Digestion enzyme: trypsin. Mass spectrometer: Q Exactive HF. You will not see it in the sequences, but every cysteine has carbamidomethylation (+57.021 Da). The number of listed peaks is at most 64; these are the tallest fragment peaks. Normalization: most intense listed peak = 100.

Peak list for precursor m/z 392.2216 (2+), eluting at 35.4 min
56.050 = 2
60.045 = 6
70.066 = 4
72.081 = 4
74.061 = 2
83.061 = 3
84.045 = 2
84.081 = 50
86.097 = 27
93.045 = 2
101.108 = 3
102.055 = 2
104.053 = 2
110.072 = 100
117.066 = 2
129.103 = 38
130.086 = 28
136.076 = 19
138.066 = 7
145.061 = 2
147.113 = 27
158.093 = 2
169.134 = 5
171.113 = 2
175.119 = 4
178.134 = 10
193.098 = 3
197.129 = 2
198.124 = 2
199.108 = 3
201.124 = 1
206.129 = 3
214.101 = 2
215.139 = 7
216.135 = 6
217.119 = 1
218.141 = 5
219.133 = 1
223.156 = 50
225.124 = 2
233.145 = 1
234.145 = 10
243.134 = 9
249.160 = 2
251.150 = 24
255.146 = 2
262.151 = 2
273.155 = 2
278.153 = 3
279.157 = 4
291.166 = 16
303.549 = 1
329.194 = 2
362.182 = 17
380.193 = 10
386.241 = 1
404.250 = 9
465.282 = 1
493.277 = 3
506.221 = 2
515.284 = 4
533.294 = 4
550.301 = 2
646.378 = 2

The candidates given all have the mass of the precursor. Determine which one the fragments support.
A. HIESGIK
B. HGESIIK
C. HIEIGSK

HIEIGSK, candidate C. For the b and y ions, the match counts are 6 for A, 2 for B and 10 for C.

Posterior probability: 99%
Interpreted peaks: 60.045 -> immonium S; 84.045 -> immonium E-H2O; 84.081 -> immonium K-NH3; 86.097 -> immonium L/I; 101.108 -> immonium K; 102.055 -> immonium E; 110.072 -> immonium H; 117.066 -> internal GS-CO; 129.103 -> y1-H2O; 130.086 -> y1-NH3; 145.061 -> internal GS; 147.113 -> y1; 171.113 -> internal IG; 215.139 -> internal IE-CO; 216.135 -> y2-H2O; 217.119 -> y2-NH3; 223.156 -> a2; 225.124 -> internal IE-H2O; 234.145 -> y2; 243.134 -> internal IE; 251.150 -> b2; 273.155 -> y3-H2O; 291.166 -> y3; 362.182 -> b3-H2O; 380.193 -> b3; 386.241 -> y4-H2O; 404.250 -> y4; 465.282 -> a4; 493.277 -> b4; 515.284 -> y5-H2O; 533.294 -> y5; 550.301 -> b5; 646.378 -> y6